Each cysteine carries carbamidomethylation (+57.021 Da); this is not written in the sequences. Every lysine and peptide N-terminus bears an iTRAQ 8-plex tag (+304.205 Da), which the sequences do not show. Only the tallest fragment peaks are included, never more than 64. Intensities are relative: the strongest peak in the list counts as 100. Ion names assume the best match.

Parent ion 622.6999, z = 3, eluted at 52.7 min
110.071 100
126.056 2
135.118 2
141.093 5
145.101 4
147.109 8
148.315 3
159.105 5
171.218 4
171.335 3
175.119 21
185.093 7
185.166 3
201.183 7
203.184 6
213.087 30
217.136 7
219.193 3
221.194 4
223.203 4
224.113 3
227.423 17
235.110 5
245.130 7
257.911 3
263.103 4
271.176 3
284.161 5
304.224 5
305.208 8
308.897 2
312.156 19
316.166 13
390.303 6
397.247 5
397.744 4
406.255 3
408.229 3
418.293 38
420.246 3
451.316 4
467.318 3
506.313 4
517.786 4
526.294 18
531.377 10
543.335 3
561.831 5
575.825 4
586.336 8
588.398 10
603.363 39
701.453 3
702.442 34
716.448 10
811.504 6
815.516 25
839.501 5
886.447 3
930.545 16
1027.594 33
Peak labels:
y(1) +R 175.119
y(4) +FAL 506.313
y(5) +P 603.363
y(6) +L 716.448
y(7) +V 815.516
y(8) +D 930.545
y(9) +P 1027.594
b(1) +L 418.293
b(2) +I 531.377
b(3) +G 588.398
b(4) +N 702.442
b(5) +H 839.501
b(7)++ +PD 526.294
b(8)++ +V 575.825
y(2)-NH3 271.176
y(5)-NH3 586.336
b(7)-NH3++ 517.786
a(1) 390.303
a(5) 811.504
internal PD-CO 185.093
internal PD 213.087
internal PF 245.130
internal PDV 312.156
internal PFA 316.166
immonium H 110.071
Likeliest peptide: LIGNHPDVLPFALR
ID confidence: 99%
Competing matches: nothing close
Error: -2.7 ppm
Explained intensity: 74%
Backbone bonds with an ion: 11 of 13
Precursor neutral mass: 1865.078 Da

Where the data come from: Material from Capra hircus was analysed. Recorded for this sample: strain: Anhui white goat; material: ovary; itraq mix: prepubertal and pubertal ovaries. The protease here was trypsin. Run on Q Exactive HF.